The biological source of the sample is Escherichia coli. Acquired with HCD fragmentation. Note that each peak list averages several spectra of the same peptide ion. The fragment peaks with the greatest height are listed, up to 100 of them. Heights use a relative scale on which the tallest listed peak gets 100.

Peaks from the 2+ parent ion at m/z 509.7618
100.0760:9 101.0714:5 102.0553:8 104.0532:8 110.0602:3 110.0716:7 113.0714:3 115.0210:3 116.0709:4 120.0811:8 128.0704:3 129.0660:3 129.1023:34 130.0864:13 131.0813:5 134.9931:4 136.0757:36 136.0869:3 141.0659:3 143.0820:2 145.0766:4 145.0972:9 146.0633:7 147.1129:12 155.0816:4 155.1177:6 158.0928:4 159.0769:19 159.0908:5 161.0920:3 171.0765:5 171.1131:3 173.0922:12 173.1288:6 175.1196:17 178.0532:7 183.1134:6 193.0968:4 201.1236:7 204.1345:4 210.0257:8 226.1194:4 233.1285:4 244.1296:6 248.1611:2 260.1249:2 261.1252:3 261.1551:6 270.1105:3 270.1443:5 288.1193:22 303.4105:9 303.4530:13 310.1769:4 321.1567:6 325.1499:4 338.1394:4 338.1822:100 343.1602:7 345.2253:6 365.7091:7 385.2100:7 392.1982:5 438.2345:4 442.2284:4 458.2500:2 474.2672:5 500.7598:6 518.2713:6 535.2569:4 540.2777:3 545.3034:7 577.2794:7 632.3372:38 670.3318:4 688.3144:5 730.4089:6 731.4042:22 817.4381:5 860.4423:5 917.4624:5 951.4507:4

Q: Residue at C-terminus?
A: Arginine (R)

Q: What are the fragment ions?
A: 175.1196 (y_1 +R), 345.2253 (y_3 +GL), 474.2672 (y_4 +E), 545.3034 (y_5 +A), 632.3372 (y_6 +S), 731.4042 (y_7 +V), 860.4423 (y_8 +E), 917.4624 (y_9 +G), 159.0769 (b_2 +TG), 288.1193 (b_3 +E), 158.0928 (y_1-17), 141.0659 (b_2-18), 270.1105 (b_3-18), 131.0813 (a_2), 260.1249 (a_3), 500.7598 (precursor-18^2), 102.0553 (immonium E)

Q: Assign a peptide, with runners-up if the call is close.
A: TGEVSAEGLR
Confidence: confident